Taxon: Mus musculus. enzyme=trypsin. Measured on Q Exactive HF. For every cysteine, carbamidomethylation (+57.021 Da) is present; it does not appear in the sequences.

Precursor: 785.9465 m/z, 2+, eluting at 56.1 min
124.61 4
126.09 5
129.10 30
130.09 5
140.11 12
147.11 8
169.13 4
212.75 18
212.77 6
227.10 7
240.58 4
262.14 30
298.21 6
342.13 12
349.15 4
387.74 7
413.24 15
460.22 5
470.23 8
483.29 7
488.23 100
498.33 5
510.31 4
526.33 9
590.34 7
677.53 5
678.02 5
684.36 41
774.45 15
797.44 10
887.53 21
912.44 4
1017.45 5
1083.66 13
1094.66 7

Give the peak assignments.
y1 147.11, y2 262.14, y4 488.23, y6 684.36, y7 797.44, y9 1094.66, b5 590.34, b6 774.45, b6^2+ 387.74, b7 887.53, b9 1083.66, y1-18 129.10, y1-17 130.09, y4-18 470.23, b4-17 460.22, internal-PE 227.10, internal-LK(+56.03) 298.21, internal-PED 342.13, internal-YNA 349.15, internal-NALK(+56.03) 483.29

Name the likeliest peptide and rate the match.
* KYNALK(+56.03)IPVPEDK, probability 90%

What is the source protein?
ATP synthase peripheral stalk subunit d, mitochondrial (Atp5pd, Q9DCX2), residues 73 to 85.

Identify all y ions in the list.
y1, y2, y4, y6, y7 and y9.